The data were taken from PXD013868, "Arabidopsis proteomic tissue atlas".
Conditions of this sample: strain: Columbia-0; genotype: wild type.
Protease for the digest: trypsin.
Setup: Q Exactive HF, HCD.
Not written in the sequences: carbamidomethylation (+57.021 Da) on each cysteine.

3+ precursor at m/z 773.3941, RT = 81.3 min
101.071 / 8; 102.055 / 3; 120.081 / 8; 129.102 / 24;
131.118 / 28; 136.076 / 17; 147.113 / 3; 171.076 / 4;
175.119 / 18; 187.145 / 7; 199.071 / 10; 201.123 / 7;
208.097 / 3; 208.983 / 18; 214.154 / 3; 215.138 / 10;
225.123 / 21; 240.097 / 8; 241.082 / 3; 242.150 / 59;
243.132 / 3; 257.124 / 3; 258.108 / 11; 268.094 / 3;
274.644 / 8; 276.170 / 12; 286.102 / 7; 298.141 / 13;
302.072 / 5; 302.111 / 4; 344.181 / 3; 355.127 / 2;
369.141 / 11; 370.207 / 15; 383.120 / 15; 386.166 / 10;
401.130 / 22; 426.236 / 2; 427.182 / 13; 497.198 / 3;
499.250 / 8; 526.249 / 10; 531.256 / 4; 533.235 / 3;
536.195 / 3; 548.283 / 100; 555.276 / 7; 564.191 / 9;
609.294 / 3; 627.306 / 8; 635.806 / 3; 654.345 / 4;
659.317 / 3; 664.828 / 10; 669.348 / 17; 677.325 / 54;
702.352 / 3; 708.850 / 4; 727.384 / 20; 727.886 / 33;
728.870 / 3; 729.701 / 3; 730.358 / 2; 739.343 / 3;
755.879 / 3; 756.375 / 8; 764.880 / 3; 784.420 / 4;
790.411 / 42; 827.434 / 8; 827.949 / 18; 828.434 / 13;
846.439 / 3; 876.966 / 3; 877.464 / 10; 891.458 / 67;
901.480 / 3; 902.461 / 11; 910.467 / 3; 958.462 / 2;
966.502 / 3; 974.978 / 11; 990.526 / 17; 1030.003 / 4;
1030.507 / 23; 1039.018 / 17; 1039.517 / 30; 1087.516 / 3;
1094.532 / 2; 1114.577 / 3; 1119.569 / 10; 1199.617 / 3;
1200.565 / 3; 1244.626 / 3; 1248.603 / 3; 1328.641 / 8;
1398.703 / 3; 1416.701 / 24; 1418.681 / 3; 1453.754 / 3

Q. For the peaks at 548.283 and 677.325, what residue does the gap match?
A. The step is 129.042; glutamate (E) has residue mass 129.043 and matches it.

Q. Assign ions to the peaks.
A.
- 175.119: y1+ +R
- 548.283: y4+ +PFE
- 274.644: y4++
- 677.325: y5+ +E
- 790.411: y6+ +L
- 891.458: y7+ +T
- 990.526: y8+ +V
- 1119.569: y9+ +Q[+0.9840]
- 1248.603: y10+ +E
- 1416.701: y12+ +PA
- 708.850: y12++
- 846.439: y14++ +FK
- 910.467: y15++ +Q
- 974.978: y16++ +E
- 1039.018: y17++ +Q
- 242.150: b2+ +LQ
- 370.207: b3+ +Q
- 499.250: b4+ +E
- 627.306: b5+ +Q
- 1199.617: b10+
- 1328.641: b11+ +Q[+0.9840]
- 664.828: b11++
- 764.880: b13++ +VT
- 531.256: y4-NH3+
- 659.317: y5-H2O+
- 1398.703: y12-H2O+
- 1030.003: y17-H2O++
- 1030.507: y17-NH3++
- 1094.532: y18-NH3++
- 225.123: b2-NH3+
- 609.294: b5-H2O+
- 756.375: b6-H2O+
- 755.879: b13-H2O++
- 214.154: a2+
- 187.145: internal-TL-CO
- 201.123: internal-VT
- 215.138: internal-TL
- 240.097: internal-QE-H2O
- 243.132: internal-LE
- 257.124: internal-QQ
- 258.108: internal-QE
- 276.170: internal-FK
- 298.141: internal-PAE
- 344.181: internal-TLE
- 386.166: internal-QQE
- 426.236: internal-KPAE
- 427.182: internal-PAEQ[+0.9840]
- 526.249: internal-PAEQ[+0.9840]V
- 533.235: internal-QEQF
- 101.071: Imm-Q
- 102.055: Imm-E
- 120.081: Imm-F
- 1039.517: y17++ isotope

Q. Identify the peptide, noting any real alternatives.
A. LQQEQFKPAEQ[+0.9840]VTLEPFER - almost certain

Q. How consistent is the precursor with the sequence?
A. Calc. m/z 773.3936, error +0.6 ppm.

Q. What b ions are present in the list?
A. b2, b3, b4, b5, b10, b11 and b13.

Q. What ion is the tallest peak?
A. You are looking at y4+ at m/z 548.283, which corresponds to the last 4 residues (PFER), charge 1+.